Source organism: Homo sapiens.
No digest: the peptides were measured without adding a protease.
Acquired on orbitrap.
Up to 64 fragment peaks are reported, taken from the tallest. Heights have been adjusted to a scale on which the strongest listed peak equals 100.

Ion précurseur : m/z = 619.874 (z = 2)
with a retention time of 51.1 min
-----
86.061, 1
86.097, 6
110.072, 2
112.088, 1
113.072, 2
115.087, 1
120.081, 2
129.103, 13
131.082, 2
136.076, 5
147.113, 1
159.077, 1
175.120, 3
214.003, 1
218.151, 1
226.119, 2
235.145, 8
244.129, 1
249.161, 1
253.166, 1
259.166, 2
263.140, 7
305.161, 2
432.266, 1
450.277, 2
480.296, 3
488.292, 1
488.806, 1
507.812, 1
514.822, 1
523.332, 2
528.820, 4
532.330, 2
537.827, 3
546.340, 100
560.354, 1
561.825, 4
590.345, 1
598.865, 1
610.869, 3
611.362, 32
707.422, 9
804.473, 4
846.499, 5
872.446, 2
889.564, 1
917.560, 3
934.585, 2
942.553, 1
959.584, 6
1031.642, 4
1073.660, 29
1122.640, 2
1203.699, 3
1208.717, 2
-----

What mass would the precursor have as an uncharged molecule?
1237.733 Da; that is (m/z − 1.00728) times 2.

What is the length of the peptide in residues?
It contains 10 residues.

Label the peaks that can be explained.
707.422 y6, 432.266 y7++ +R, 488.806 y8++ +I, 263.140 b2 +VY, 532.330 b4 +IR, 804.473 b7 +GSK, 917.560 b8 +I, 1073.660 b9 +R, 305.161 y2-NH3, 546.340 y4-NH3, 846.499 y7-NH3, 959.584 y8-NH3, 480.296 y8-NH3++, 1122.640 y9-NH3, 561.825 y9-NH3++, 450.277 b8-H2O++, 528.820 b9-NH3++, 235.145 a2, 889.564 a8, 610.869 parent-H2O++, 611.362 parent-NH3++, 86.097 immonium L/I, 112.088 immonium R-NH3, 120.081 immonium F, 136.076 immonium Y

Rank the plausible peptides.
VYIRGSKIRF
Estimated probability: 99%